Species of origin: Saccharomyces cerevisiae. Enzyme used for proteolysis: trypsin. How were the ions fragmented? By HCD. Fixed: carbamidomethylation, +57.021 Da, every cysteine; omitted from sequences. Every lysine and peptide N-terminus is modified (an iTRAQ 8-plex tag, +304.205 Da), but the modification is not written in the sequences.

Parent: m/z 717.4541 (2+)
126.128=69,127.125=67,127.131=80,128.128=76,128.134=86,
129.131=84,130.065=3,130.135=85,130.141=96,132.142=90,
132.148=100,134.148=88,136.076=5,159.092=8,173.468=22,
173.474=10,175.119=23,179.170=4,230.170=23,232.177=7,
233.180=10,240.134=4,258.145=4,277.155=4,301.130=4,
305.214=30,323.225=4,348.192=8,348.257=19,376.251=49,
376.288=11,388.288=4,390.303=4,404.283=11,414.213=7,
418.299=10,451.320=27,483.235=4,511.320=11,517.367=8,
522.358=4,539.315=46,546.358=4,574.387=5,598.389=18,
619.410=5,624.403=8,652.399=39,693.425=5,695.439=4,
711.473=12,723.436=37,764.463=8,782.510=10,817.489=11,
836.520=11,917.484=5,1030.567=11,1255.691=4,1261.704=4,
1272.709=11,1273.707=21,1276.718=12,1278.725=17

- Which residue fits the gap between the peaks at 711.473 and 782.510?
  Peak-to-peak difference 71.037; matches alanine (A), residue mass 71.037.

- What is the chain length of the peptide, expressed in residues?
  The peptide is 7 residues long.

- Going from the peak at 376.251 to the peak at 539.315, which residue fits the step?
  Here the gap is 163.064, a match for tyrosine (Y) with its residue mass of 163.063.

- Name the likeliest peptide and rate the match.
  AYLALFK
Confidence: 99%

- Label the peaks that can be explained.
  136.076 is Imm-Y; 305.214 is whole tag; 348.257 is a1; 376.251 is b1; 451.320 is y1; 511.320 is a2; 539.315 is b2; 598.389 is y2; 624.403 is a3; 652.399 is b3; 695.439 is a4; 711.473 is y3; 723.436 is b4; 782.510 is y4; 836.520 is b5

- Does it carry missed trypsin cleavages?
  No missed cleavages.